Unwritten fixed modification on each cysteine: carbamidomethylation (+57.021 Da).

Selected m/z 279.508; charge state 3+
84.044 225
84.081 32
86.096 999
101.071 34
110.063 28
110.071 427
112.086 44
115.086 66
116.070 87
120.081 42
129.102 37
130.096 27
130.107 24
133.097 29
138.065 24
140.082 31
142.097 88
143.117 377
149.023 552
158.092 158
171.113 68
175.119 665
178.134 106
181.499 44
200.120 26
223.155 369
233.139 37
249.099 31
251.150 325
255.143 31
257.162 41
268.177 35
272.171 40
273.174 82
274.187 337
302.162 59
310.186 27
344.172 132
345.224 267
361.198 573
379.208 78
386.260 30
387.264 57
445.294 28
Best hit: HIQLAVR
Posterior probability: 0.95
Modified residues: none | Calculated monoisotopic mass: 835.5028 Da | Order not shown by the fragments: H1-I2
Peak identities: 175.119 [y1], 274.187 [y2], 345.224 [y3], 251.150 [b2], 379.208 [b3], 158.092 [y1-NH3], 257.162 [y2-NH3], 233.139 [b2-H2O], 361.198 [b3-H2O], 223.155 [a2], 143.117 [int AV-CO], 171.113 [int AV], 84.044 [imm. Q-NH3], 86.096 [imm. L/I], 101.071 [imm. Q], 110.071 [imm. H], 112.086 [imm. R-NH3]

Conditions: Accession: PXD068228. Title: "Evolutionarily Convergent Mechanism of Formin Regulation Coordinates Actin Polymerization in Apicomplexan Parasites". This one is from Toxoplasma gondii ME49. Recorded for this sample: strain: ME49; extract: in-gel tryptic digest. The peptides come from proteins digested with trypsin. MS/MS acquired on Orbitrap Eclipse.